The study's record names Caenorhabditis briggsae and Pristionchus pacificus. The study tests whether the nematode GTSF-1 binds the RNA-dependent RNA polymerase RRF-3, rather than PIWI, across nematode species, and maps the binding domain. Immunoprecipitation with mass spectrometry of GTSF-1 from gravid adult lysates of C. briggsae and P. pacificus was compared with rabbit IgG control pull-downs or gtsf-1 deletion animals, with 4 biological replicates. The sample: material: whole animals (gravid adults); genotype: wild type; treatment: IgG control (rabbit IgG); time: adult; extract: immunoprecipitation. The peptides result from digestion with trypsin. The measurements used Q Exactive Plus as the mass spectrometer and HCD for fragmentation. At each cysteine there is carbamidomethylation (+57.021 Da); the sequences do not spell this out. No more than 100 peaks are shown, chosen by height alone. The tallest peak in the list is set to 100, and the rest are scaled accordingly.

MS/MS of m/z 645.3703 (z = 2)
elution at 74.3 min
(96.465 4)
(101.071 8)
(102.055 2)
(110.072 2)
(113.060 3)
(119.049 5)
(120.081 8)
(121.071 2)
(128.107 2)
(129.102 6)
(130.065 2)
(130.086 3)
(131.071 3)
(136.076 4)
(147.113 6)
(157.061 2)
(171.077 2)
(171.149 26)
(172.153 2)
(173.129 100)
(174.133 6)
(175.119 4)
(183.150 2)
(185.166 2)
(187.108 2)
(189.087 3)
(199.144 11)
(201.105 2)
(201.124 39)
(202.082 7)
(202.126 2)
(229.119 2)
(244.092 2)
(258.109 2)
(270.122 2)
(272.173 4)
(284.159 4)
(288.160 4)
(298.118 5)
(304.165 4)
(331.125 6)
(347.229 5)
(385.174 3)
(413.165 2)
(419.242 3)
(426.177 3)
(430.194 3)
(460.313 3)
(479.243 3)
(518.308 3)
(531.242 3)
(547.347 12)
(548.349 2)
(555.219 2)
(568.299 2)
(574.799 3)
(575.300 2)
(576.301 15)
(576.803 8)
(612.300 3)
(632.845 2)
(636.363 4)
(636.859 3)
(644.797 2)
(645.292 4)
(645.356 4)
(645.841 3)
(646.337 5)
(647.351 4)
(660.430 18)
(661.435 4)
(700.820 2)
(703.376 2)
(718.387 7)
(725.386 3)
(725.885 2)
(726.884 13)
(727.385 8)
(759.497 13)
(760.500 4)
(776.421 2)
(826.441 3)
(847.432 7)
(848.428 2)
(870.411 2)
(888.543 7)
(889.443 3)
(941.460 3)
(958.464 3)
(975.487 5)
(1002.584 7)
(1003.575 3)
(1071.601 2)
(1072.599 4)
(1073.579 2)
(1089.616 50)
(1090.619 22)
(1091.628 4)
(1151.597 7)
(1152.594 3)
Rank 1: TVSNEVISLTVK (99%)
Modified residues: none
Calculated monoisotopic mass: 1288.7238 Da
Matched intensity: 58%
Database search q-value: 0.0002
Neutral mass: 1288.726 Da
Labelled peaks:
102.055: Imm-E
129.102: y1-18
130.086: y1-17
147.113: y1
173.129: a2
174.133: a2 iso1
187.108: internal-VS
201.124: b2
202.082: internal-SN
202.126: b2 iso1
229.119: internal-EV
244.092: internal-NE
288.160: b3
331.125: internal-SNE
347.229: y3
385.174: b4-17
430.194: internal-VSNE
460.313: y4
531.242: b5
547.347: y5
548.349: y5 iso1
612.300: b6-18
636.363: p-18^2
636.859: p-18^2 iso1
660.430: y6
661.435: y6 iso1
725.386: b7-18
759.497: y7
760.500: y7 iso1
888.543: y8
1002.584: y9
1071.601: y10-18
1072.599: y10-17
1089.616: y10
1090.619: y10 iso1
1091.628: y10 iso2